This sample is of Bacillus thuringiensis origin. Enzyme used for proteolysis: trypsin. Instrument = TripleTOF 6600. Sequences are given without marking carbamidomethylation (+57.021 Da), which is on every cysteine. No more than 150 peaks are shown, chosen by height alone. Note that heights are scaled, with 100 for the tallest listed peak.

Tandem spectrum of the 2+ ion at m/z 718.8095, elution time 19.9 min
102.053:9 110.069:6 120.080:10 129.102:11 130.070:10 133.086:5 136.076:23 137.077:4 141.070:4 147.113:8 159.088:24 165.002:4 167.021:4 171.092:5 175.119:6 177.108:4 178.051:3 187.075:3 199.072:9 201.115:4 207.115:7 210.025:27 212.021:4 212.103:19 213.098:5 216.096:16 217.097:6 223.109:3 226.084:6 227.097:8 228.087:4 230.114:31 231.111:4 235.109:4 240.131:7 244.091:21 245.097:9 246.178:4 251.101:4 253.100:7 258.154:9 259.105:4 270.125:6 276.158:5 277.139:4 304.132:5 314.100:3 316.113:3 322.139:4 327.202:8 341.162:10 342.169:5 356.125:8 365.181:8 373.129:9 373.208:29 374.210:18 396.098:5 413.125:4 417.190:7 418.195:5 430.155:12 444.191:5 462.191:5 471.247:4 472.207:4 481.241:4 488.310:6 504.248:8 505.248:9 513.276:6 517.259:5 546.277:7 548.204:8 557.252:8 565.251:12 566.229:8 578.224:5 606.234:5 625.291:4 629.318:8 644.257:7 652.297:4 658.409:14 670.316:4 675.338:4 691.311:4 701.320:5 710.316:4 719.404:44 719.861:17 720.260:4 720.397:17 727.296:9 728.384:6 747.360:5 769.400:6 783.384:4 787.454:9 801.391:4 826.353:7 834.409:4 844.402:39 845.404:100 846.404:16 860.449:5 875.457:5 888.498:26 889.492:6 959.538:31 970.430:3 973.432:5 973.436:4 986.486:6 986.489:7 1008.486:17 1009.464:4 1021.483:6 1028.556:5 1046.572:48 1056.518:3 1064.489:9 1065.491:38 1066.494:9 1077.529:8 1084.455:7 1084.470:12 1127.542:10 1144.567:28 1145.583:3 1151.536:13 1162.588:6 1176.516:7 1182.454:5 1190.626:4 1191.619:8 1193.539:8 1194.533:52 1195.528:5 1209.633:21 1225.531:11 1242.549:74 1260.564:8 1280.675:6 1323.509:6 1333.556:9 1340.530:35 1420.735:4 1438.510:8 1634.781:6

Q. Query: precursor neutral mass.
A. In daltons, 1435.604, from (m/z − 1.00728) × 2.

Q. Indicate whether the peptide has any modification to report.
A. No modifications to list.

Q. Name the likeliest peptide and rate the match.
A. NEEGYPGWMPEK
Posterior probability: 99%

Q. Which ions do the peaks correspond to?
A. 147.113: y1 +K, 276.158: y2 +E, 373.208: y3 +P, 504.248: y4 +M, 747.360: y6 +GW, 844.402: y7 +P, 1064.489: y9 +GY, 1193.539: y10 +E, 244.091: b2 +NE, 373.129: b3 +E, 430.155: b4 +G, 129.102: y1-H2O, 1176.516: y10-NH3, 226.084: b2-H2O, 413.125: b4-NH3, 216.096: a2, 136.076: imm. Y, 137.077: imm. Y isotope, 245.097: b2 isotope

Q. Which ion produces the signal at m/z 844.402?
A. Peak m/z 844.402 -> y7: the last 7 residues (PGWMPEK), charge 1+.